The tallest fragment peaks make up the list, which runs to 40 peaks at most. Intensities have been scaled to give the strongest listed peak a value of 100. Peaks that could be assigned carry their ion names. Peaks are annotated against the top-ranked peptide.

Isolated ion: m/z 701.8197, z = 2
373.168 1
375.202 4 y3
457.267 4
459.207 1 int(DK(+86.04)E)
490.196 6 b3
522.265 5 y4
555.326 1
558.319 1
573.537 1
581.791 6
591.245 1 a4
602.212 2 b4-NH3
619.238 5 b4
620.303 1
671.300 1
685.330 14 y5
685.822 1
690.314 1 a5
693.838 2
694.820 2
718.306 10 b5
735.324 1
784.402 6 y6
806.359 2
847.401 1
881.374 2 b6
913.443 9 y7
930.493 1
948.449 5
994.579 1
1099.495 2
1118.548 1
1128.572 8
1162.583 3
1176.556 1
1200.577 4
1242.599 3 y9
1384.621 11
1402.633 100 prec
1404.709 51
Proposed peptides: {"C(+57.02)DK(+86.04)EVYFAER": "probable, 90%"}
Mods: carbamidomethylation on C1 and hydroxyisobutyrylation on K3
Calculated mass: 1401.6235 Da
Mass error: +1.0 ppm
Bonds covered: 6 of 9
From protein: Cysteine-rich protein 1 (Crip1, P63254)
Residues: 7-16
Precursor neutral mass: 1401.625 Da

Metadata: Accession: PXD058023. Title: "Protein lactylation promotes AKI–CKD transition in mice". Derived from Mus musculus. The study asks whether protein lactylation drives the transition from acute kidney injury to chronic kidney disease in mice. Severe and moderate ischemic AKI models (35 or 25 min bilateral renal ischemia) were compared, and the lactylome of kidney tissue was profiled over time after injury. Digested with trypsin. Note that the instrument was timsTOF Pro. Fragment m/z values are singly charged equivalents where a charge could be assigned, and as recorded otherwise.